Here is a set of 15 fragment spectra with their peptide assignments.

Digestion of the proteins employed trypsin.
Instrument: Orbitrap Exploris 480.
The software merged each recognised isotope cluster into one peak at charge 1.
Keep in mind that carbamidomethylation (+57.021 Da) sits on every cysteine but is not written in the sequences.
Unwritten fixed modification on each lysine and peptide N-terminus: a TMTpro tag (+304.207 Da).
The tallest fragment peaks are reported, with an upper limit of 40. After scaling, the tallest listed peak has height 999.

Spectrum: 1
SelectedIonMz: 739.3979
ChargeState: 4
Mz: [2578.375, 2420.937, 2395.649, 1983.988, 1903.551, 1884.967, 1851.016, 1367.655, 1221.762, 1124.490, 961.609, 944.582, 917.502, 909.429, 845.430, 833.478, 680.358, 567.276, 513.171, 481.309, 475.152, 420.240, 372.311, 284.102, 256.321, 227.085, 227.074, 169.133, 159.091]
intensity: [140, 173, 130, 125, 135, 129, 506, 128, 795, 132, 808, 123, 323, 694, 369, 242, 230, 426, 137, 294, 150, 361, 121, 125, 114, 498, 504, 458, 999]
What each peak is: Imm-W (159.091), b(1) (420.240), y(6)++ (481.309), b(2) (567.276), b(3) (680.358), b(5)-CH4SO (845.430), b(5) (909.429), y(6)-NH3 (944.582), y(6) (961.609), y(8) (1221.762)
Ranking:
  DM[Oxidation]INDPVWNNDVFLPTVGKR, 0.90
Precursor mass error: +0.3 ppm
Explained intensity: 54%
Bond coverage: 6 of 19

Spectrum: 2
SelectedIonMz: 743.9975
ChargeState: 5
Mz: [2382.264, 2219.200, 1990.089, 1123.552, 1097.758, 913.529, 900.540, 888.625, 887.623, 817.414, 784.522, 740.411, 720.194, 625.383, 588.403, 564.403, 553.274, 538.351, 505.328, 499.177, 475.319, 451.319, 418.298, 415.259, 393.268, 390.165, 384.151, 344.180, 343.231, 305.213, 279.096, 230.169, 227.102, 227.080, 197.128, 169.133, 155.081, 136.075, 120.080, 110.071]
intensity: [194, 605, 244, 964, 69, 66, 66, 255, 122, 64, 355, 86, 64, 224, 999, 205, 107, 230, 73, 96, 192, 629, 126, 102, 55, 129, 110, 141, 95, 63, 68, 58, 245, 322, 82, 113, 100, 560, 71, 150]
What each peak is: Imm-H (110.071), Imm-Y (136.075), PG internal (155.081), PV-CO internal (169.133), PV internal (197.128), PE internal (227.102), DY internal (279.096), tag ion (305.213), PGND internal (384.151), b(1) (418.298), y(1) (451.319), b(2) (475.319), PGNDD internal (499.177), y(2) (538.351), y(8)-H2O++ (553.274), b(3) (588.403), y(3) (625.383), y(4) (740.411), b(5) (784.522), y(8) (1123.552), b(17) (1990.089)
Ranking:
  LGIPVIGVVDTNHSPEGIDYVIPGNDDSSK, 0.90
Precursor mass error: -2.4 ppm
Explained intensity: 68%
Bond coverage: 10 of 29

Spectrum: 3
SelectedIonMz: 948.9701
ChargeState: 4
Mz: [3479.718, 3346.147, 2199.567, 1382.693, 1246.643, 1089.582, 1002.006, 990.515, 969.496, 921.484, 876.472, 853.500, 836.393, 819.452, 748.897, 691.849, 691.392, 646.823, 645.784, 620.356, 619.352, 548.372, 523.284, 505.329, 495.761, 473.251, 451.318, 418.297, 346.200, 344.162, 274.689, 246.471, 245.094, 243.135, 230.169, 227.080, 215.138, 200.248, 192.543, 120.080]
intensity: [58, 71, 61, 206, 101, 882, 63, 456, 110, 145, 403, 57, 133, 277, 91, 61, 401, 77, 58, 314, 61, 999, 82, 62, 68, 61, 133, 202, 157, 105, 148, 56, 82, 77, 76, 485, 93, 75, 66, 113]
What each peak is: Imm-F (120.080), IE-CO internal (215.138), IE internal (243.135), PM[Oxidation] internal (245.094), y(2)++ (274.689), PM[Oxidation]V internal (344.162), b(1) (418.297), y(1) (451.318), b(2) (505.329), y(2) (548.372), b(3) (620.356), b(4) (691.392), y(10)++ (691.849), b(5) (819.452), y(5) (853.500), b(6) (876.472), b(7) (990.515), b(8) (1089.582), y(10) (1382.693)
Ranking:
  LSDAQGNVIEESDEPM[Oxidation]VYLHGGYDGTFPK, 0.90
Precursor mass error: +0.7 ppm
Explained intensity: 70%
Bond coverage: 12 of 28

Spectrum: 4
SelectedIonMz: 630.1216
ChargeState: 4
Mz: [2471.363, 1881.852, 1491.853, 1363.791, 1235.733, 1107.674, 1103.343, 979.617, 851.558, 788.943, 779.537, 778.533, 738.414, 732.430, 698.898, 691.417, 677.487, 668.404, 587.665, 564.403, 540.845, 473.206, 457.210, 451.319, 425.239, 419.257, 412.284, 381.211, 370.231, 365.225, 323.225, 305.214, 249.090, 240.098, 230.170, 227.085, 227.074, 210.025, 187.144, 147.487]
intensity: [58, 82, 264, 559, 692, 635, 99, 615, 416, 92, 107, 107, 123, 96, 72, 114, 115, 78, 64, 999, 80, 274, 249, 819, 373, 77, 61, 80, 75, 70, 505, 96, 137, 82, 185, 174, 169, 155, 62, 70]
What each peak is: TM[Oxidation] internal (249.090), tag ion (305.214), b(1) (419.257), y(1) (451.319), y(2) (564.403), y(3) (677.487), y(4) (778.533), y(4) isotope (779.537), b(2) (851.558), b(3) (979.617), b(4) (1107.674), b(5) (1235.733), b(6) (1363.791), b(7) (1491.853)
Ranking:
  NKQQQQQTM[Oxidation]TLLK, 0.99
Precursor mass error: +0.3 ppm
Explained intensity: 61%
Bond coverage: 11 of 12

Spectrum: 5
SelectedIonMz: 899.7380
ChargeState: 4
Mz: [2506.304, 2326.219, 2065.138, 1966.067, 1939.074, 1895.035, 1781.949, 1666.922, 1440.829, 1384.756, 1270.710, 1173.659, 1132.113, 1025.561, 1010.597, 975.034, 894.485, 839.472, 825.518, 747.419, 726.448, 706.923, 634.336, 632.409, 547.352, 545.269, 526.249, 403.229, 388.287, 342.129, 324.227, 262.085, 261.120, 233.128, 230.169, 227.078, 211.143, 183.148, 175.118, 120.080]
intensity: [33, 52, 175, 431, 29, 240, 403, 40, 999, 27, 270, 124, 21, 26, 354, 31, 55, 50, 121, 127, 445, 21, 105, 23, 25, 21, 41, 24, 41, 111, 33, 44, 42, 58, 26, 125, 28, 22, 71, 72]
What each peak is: Imm-F (120.080), y(1) (175.118), PI-CO internal (183.148), PI internal (211.143), PY-CO internal (233.128), PY internal (261.120), M[Oxidation]N internal (262.085), PIL internal (324.227), PED internal (342.129), y(3) (403.229), PEDIA internal (526.249), PYGQV internal (545.269), NK internal (547.352), b(3) (634.336), y(6) (726.448), b(4) (747.419), y(7) (825.518), b(5) (894.485), b(12)-NH3++ (975.034), y(9) (1010.597), y(10) (1173.659), y(11) (1270.710), y(12) (1384.756), b(7) (1440.829), b(9) (1666.922), b(10) (1781.949), b(11) (1895.035), b(12) (1966.067), b(13) (2065.138), b(15) (2326.219)
Ranking:
  DVDLFNKPEDIAVM[Oxidation]NPYGQVPILVER, 0.99
Precursor mass error: -0.7 ppm
Explained intensity: 92%
Bond coverage: 17 of 25

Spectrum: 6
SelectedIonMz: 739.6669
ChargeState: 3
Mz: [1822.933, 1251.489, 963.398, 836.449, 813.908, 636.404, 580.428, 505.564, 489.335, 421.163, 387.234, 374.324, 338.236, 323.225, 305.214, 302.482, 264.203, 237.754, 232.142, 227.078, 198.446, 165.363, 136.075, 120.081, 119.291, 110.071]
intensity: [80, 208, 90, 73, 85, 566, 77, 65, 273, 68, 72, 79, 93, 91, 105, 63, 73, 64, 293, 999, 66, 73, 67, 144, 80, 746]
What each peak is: Imm-H (110.071), Imm-F (120.081), y(2) (232.142), tag ion (305.214), b(4)++ (387.234), b(2) (489.335), b(3) (636.404), y(9)-CH4SO (963.398), y(12)-CH4SO (1251.489)
Ranking:
  AIFHEGACSDTM[Oxidation]ETDGR, 0.90
Precursor mass error: -0.5 ppm
Explained intensity: 53%
Bond coverage: 4 of 16

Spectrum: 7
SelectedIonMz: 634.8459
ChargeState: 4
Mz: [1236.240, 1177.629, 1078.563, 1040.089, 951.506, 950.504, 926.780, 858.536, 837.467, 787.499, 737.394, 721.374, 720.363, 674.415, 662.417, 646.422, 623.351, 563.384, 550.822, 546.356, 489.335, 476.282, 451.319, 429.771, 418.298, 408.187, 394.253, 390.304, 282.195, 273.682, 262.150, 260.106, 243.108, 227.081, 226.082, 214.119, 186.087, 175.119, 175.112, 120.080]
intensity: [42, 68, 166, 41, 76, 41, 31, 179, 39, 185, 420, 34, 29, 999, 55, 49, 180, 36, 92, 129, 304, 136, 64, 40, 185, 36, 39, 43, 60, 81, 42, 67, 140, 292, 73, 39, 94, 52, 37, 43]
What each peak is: Imm-F (120.080), y(1) (175.119), GQ internal (186.087), NV internal (214.119), NQ internal (243.108), QM internal (260.106), y(2) (262.150), a(1) (390.304), b(1) (418.298), y(4) (476.282), b(2) (489.335), b(3) (546.356), y(5) (623.351), a(4) (646.422), b(4) (674.415), y(6)-NH3 (720.363), y(6) (737.394), b(5) (787.499), b(6) (858.536), y(8) (950.504), y(9) (1078.563), y(10) (1177.629)
Ranking:
  LAGQLANQMQVQNVNFTLSR, 0.99
Precursor mass error: -0.3 ppm
Explained intensity: 75%
Bond coverage: 14 of 19

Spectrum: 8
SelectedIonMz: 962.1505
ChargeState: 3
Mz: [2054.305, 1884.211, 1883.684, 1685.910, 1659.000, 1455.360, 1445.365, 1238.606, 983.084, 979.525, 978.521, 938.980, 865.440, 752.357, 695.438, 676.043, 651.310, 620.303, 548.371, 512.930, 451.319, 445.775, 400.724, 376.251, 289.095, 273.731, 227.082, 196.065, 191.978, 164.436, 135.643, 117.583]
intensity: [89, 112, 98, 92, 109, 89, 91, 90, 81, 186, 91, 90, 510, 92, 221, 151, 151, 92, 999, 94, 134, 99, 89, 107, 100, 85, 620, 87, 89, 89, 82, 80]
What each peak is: CQ internal (289.095), b(1) (376.251), y(1) (451.319), y(2) (548.371), b(3) (651.310), y(3) (695.438), b(4) (752.357), b(5) (865.440), b(6) (978.521)
Ranking:
  ACDTIITCQGGDYTTEVFPK, 0.90
Precursor mass error: +0.6 ppm
Explained intensity: 46%
Bond coverage: 8 of 19

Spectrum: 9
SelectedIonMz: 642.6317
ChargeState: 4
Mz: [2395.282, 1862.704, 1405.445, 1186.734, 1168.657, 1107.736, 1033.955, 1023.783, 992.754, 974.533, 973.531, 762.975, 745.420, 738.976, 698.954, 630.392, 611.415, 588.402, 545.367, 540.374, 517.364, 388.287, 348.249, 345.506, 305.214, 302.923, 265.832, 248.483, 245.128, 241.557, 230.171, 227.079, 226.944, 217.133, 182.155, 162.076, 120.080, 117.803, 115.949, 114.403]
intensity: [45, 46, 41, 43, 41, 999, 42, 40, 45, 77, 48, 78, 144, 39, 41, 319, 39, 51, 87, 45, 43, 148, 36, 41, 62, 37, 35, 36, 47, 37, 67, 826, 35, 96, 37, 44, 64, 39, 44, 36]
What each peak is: Imm-F (120.080), PF-CO internal (217.133), PF internal (245.128), tag ion (305.214), b(2) (517.364), b(5)-H2O++ (545.367), b(3) (588.402), y(6) (630.392), y(7) (745.420), y(9) (973.531), b(5) (1107.736)
Ranking:
  LVASKPFATADLDTGLIAR, 0.90
Precursor mass error: -0.1 ppm
Explained intensity: 48%
Bond coverage: 6 of 18

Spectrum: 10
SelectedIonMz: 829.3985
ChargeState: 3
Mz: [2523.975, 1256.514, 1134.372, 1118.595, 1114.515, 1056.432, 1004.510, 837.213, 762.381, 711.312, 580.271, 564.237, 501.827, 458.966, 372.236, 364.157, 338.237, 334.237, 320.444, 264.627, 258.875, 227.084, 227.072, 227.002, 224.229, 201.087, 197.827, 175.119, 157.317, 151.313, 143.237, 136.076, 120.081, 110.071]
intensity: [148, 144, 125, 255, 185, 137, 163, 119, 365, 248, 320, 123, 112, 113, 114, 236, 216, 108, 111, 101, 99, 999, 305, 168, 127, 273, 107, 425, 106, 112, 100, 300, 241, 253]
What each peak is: y(1) (175.119), b(2) (580.271), y(6) (762.381), y(8) (1004.510), b(6) (1056.432), b(8) (1256.514)
Ranking:
  CDM[Oxidation]VDDAELLELVEMEVR, 0.90
Precursor mass error: +1.0 ppm
Explained intensity: 22%
Bond coverage: 6 of 17

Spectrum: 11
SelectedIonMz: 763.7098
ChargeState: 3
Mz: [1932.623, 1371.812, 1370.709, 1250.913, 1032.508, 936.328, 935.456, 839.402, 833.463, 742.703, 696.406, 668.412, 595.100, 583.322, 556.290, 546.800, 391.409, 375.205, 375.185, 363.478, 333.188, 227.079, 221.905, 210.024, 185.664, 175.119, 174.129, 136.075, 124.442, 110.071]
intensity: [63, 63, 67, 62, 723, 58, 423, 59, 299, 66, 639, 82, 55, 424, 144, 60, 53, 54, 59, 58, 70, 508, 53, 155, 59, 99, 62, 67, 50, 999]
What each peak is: Imm-H (110.071), Imm-Y (136.075), y(1) (175.119), y(3) (333.188), b(2) (583.322), a(3) (668.412), b(3) (696.406), b(4) (833.463), y(9) (935.456), y(10) (1032.508)
Ranking:
  FMLHYNM[Oxidation]PPFATGETGR, 0.90
Precursor mass error: +1.4 ppm
Explained intensity: 68%
Bond coverage: 7 of 16

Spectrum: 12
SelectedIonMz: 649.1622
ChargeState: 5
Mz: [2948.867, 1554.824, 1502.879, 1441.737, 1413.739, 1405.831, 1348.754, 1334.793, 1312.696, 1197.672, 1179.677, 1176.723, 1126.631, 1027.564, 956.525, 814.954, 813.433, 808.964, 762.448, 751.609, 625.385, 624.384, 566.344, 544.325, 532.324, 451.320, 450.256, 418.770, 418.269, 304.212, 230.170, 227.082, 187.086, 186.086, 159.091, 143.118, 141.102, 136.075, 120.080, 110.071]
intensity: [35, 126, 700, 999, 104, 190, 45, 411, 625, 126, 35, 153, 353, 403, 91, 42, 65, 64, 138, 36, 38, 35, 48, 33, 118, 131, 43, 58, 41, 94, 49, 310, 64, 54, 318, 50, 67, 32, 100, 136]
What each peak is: Imm-H (110.071), AN internal (186.086), y(2)++ (304.212), y(4)++ (418.269), b(6)++ (450.256), y(1) (451.320), y(6)++ (532.324), y(8)++ (624.384), b(5) (762.448), y(12)++ (808.964), b(14)++ (813.433), b(7) (956.525), b(8) (1027.564), b(9) (1126.631), y(7) (1176.723), b(10) (1197.672), b(11) (1312.696), y(9) (1334.793), y(10) (1405.831), a(12) (1413.739), b(12) (1441.737), y(11) (1502.879), b(13) (1554.824)
Ranking:
  GMGVIHGAVADELANPASAILDIDRK, 0.99
Precursor mass error: -1.2 ppm
Explained intensity: 79%
Bond coverage: 19 of 25

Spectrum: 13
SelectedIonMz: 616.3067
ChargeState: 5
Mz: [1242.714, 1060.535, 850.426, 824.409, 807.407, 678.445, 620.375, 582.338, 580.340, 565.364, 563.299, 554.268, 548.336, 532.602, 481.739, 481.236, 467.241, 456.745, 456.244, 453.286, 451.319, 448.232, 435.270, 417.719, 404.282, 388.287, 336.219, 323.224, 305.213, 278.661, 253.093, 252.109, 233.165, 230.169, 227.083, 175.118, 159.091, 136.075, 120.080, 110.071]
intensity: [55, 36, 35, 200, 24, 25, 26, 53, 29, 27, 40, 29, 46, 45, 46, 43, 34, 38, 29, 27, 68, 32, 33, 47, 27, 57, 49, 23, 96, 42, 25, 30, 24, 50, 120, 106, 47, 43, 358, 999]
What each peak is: Imm-H (110.071), Imm-F (120.080), y(1) (175.118), NH internal (252.109), tag ion (305.213), y(3) (435.270), b(5)++ (481.236), b(5)++ isotope (481.739), b(2) (563.299), y(4) (582.338), b(4) (824.409), b(6) (1060.535)
Ranking:
  EEFNHVVTNHTMVHEQMQFFLR, 0.90
Precursor mass error: -0.0 ppm
Explained intensity: 64%
Bond coverage: 7 of 21

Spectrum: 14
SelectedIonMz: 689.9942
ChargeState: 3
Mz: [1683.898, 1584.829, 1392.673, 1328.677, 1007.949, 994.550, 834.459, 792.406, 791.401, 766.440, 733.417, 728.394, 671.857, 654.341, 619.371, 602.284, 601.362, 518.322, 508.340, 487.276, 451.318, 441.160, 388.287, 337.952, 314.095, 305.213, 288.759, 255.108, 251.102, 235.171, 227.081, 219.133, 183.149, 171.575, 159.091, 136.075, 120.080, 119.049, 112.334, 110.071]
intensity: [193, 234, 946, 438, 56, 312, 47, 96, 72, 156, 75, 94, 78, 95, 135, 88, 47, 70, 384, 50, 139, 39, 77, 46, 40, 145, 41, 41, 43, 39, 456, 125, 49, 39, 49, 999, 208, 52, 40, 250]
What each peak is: Imm-H (110.071), Imm-F (120.080), Imm-Y (136.075), y(2) (219.133), YS internal (251.102), tag ion (305.213), PVEFE internal (602.284), b(3) (654.341), b(4) (791.401), b(9)-CH4SO (1328.677), b(9) (1392.673)
Ranking:
  M[Oxidation]TTHPVEFEMYYSL, 0.90
Precursor mass error: -2.2 ppm
Explained intensity: 52%
Bond coverage: 4 of 13

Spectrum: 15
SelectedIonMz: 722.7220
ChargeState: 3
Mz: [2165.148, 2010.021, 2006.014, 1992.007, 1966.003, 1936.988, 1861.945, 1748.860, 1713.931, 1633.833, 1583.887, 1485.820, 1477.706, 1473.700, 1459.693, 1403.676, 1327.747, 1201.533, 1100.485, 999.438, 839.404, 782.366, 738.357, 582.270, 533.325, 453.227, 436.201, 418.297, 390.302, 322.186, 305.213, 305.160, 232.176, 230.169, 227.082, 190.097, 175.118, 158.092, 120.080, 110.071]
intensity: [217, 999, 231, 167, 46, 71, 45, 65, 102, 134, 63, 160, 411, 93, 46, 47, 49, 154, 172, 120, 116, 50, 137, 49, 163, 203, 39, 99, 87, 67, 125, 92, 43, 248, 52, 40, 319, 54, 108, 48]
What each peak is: Imm-F (120.080), y(1)-NH3 (158.092), y(1) (175.118), y(2)-NH3 (305.160), tag ion (305.213), y(2) (322.186), a(1) (390.302), b(1) (418.297), y(3)-NH3 (436.201), y(3) (453.227), b(2) (533.325), y(4) (582.270), y(6) (738.357), y(7) (839.404), y(8) (999.438), y(9) (1100.485), y(10) (1201.533), b(6) (1327.747), b(8) (1485.820), y(11) (1633.833), b(10) (1713.931), y(12) (1748.860)
Ranking:
  IDKTTCTGVEMFR, 0.99
Precursor mass error: -1.3 ppm
Explained intensity: 47%
Bond coverage: 12 of 12